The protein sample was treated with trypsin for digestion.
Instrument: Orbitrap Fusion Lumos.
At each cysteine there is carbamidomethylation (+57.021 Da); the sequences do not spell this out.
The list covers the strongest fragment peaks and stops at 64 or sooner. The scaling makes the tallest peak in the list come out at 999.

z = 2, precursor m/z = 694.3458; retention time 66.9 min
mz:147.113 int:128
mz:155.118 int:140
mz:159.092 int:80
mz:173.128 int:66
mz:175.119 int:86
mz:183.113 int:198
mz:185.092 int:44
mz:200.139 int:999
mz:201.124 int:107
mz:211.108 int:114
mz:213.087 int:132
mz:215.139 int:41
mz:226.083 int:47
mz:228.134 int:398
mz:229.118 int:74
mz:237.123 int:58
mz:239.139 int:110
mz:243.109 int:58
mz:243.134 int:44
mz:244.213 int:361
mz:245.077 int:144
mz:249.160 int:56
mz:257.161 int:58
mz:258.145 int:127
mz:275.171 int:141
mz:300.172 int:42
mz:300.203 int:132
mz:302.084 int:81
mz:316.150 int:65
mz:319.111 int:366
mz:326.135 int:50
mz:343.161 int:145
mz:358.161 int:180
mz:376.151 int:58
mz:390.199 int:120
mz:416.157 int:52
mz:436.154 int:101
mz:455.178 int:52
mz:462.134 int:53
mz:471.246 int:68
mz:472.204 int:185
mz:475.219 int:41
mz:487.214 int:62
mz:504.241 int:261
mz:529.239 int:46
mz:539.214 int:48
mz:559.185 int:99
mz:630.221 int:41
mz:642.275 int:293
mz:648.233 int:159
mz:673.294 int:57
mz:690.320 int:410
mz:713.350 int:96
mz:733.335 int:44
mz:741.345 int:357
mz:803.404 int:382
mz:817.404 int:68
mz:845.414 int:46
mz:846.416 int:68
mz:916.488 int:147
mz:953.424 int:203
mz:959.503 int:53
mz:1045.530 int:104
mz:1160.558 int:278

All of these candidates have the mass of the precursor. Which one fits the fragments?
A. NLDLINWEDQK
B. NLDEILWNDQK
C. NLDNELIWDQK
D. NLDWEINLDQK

Option B.

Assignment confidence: 99%
Assigned peaks:
  147.113 y_1
  275.171 y_2
  390.199 y_3
  504.241 y_4
  690.320 y_5
  803.404 y_6
  916.488 y_7
  1045.530 y_8
  1160.558 y_9
  228.134 b_2
  343.161 b_3
  472.204 b_4
  257.161 y_2-H2O
  258.145 y_2-NH3
  487.214 y_4-NH3
  673.294 y_5-NH3
  211.108 b_2-NH3
  326.135 b_3-NH3
  455.178 b_4-NH3
  200.139 a_2
  201.124 LD-CO internal
  215.139 EI-CO internal
  229.118 LD internal
  243.134 EI internal
  245.077 DE internal
  300.172 LW internal
  358.161 LDE internal
  416.157 WND internal
  471.246 LDEI internal
  529.239 LWND internal
  159.092 imm(W)